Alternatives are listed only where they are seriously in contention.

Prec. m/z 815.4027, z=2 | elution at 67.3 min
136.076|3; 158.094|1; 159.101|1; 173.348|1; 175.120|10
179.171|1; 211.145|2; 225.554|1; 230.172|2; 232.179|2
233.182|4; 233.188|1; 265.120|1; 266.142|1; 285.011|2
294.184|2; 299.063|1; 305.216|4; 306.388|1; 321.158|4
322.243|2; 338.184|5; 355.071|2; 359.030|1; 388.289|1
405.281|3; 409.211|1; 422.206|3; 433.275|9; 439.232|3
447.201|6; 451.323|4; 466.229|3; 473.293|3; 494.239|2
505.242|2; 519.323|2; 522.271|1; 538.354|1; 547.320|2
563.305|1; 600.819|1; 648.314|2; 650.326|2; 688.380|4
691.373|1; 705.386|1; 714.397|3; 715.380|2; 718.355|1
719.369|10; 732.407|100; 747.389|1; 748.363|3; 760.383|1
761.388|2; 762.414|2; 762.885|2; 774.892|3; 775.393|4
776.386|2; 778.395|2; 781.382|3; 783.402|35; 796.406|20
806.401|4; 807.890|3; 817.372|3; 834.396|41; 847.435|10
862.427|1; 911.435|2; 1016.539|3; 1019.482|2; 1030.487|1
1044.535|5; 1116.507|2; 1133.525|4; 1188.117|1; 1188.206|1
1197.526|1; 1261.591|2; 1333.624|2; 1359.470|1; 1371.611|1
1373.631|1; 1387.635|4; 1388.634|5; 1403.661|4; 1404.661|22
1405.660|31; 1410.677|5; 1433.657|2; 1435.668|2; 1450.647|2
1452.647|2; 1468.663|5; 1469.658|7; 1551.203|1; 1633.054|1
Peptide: (+304.21)-QNGDDPLM(+15.99)TYR (0.99)
Modifications: a TMTpro tag on the N-terminus and oxidation on M8 | Molecular formula: C62[13C]7H109N17[15N]2O24S | Error: +7.3 ppm | Share of listed intensity explained: 59% | Protein match: Prelamin-A/C (Lmna, P48678) | Residues: 472-482 | Precursor neutral mass: 1628.791 Da
Peak labels:
175.12,y1 +R
338.18,y2 +Y
439.23,y3 +T
796.41,y6 +PLM(+15.99)
911.44,y7 +D
1197.53,y10 +NGD
433.28,b1 +(+304.21)-Q
547.32,b2 +N
719.37,b4 +GD
834.40,b5 +D
1044.54,b7 +PL
158.09,y1-NH3
321.16,y2-NH3
422.21,y3-NH3
522.27,y4-CH4SO
732.41,y6-CH4SO
778.40,y6-H2O
847.44,y7-CH4SO
1019.48,y9-CH4SO
1133.53,y10-CH4SO
817.37,b5-NH3
405.28,a1
519.32,a2
691.37,a4
1016.54,a7
783.40,precursor-CH4SO++
806.40,precursor-H2O++
136.08,imm Y
305.22,tag ion

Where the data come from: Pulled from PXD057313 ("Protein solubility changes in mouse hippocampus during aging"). This sample is of Mus musculus origin. The sample: run type: fraction series; material: hippocampus; fraction: 27. The peptides result from digestion with trypsin. The mass spectrometer used was Orbitrap Exploris 480, with HCD as the fragmentation method.